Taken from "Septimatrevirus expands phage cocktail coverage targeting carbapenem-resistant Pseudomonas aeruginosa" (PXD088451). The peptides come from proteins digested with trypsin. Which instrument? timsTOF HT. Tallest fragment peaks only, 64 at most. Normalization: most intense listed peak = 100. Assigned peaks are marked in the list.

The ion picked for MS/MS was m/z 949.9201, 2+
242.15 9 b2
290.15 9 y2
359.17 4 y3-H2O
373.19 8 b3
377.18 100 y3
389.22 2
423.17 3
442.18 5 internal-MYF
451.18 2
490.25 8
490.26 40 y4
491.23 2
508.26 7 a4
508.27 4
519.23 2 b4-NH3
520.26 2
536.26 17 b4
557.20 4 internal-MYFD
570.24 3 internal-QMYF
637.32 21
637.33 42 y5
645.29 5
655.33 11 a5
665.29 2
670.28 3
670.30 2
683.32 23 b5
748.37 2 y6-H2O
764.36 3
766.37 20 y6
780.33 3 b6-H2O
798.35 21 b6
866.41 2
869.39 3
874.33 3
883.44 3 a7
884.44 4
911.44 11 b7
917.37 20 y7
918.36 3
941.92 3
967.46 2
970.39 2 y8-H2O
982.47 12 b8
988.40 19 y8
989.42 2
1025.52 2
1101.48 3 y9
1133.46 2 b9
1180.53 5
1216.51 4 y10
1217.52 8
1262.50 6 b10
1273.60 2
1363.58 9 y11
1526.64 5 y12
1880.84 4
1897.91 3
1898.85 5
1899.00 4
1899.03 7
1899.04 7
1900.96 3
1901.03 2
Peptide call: LQMYFDIAC[Trioxidation]EFISDR
ID confidence: probable, 90%
Other contenders: none found
Modifications: trioxidation on C9
Calculated mass: 1897.8226 Da
Mass error: +1.6 ppm
Explained intensity: 76%
Backbone bonds with an ion: 12 of 14
From protein: Uncharacterized protein (A0A6M4BD11)
Location: 27-41
Measured neutral mass: 1897.826 Da
Order not shown by the fragments: L1-Q2, D14-R15